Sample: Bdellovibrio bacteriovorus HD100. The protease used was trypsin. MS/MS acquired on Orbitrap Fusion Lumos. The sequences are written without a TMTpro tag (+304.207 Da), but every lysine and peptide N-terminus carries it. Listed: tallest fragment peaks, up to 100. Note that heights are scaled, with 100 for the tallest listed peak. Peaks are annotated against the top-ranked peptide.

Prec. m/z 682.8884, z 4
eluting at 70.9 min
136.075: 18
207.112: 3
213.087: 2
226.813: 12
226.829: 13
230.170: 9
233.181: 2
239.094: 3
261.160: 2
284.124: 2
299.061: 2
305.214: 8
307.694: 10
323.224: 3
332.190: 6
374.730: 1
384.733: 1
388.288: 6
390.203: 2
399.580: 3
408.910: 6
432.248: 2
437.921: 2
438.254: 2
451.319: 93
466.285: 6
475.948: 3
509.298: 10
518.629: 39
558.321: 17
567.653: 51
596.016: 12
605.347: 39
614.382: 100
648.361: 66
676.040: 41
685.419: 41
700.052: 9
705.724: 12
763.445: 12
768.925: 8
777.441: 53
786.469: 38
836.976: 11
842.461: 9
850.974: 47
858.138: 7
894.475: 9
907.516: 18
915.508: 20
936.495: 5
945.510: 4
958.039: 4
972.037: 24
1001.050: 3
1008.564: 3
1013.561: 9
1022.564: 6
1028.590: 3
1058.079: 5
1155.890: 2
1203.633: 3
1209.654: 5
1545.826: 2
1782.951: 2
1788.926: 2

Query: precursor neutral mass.
The m/z less the proton mass (1.00728), all multiplied by 4, is 2727.524 Da.

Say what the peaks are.
451.319,y1 +K
614.382,y2 +Y
307.694,y2 2+
685.419,y3 +A
786.469,y4 +T
915.508,y5 +E
1028.590,y6 +L
332.190,b3 2+ +RSD
408.910,b5 3+ +KE
437.921,b6 3+ +S
777.441,b8 2+ +LE
518.629,b8 3+
850.974,b9 2+ +F
567.653,b9 3+
907.516,b10 2+ +L
605.347,b10 3+
972.037,b11 2+ +E
648.361,b11 3+
1022.564,b12 2+ +T
1058.079,b13 2+ +A
705.724,b13 3+
384.733,y4-H2O 2+
768.925,b8-NH3 2+
842.461,b9-NH3 2+
1013.561,b12-H2O 2+
261.160,int(FL)
390.203,int(LEF)
136.075,imm. Y
305.214,cleaved tag
438.254,b6 3+ isotope

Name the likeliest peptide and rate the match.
{"RSDKESLEFLETAYK": 0.99}